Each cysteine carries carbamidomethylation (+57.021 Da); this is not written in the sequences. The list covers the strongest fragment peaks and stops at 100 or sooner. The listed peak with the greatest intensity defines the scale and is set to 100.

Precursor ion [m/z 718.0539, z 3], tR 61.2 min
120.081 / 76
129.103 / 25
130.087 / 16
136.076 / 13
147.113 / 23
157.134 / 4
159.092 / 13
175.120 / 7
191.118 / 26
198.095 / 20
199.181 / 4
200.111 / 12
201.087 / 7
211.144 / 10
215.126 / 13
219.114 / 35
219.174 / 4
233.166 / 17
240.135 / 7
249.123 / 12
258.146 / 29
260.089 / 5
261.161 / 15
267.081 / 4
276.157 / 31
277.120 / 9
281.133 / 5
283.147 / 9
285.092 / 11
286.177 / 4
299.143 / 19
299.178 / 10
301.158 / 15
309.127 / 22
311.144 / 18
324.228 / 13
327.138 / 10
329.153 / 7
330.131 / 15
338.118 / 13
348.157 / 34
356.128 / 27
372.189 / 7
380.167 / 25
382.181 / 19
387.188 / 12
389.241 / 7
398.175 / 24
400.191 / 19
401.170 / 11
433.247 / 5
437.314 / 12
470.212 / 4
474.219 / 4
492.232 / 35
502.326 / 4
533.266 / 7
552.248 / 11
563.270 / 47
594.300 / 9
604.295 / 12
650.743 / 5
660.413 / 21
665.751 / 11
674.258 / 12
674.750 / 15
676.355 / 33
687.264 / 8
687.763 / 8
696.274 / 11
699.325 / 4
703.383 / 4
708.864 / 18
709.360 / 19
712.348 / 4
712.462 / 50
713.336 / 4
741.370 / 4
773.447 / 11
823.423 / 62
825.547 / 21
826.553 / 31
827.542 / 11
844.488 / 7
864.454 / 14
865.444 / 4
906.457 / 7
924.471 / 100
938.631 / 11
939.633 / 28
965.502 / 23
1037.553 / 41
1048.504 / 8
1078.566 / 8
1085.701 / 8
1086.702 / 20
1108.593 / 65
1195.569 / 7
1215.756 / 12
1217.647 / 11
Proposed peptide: (carb)-RTVARRCTALTFIASEEK, probability 0.99
Modified residues: carbamylation on the N-terminus | Formula: C90H154N30O29S | Theoretical neutral mass: 2151.1219 Da | Bonds covered: 9 of 17 | Source protein: tRNA (guanine-N(7)-)-methyltransferase non-catalytic subunit WDR4 (WDR4, P57081) | Precursor neutral mass: 2151.140 Da
Peak labels: 147.113 [y1]; 276.157 [y2]; 492.232 [y4]; 563.270 [y5]; 676.355 [y6]; 823.423 [y7]; 924.471 [y8]; 1037.553 [y9]; 1108.593 [y10]; 129.103 [y1-H2O]; 130.087 [y1-NH3]; 258.146 [y2-H2O]; 387.188 [y3-H2O]; 474.219 [y4-H2O]; 906.457 [y8-H2O]; 286.177 [int. TAL]; 433.247 [int. ALTF]; 120.081 [imm F]

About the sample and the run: Organism: Homo sapiens. Fragmentation was done with HCD.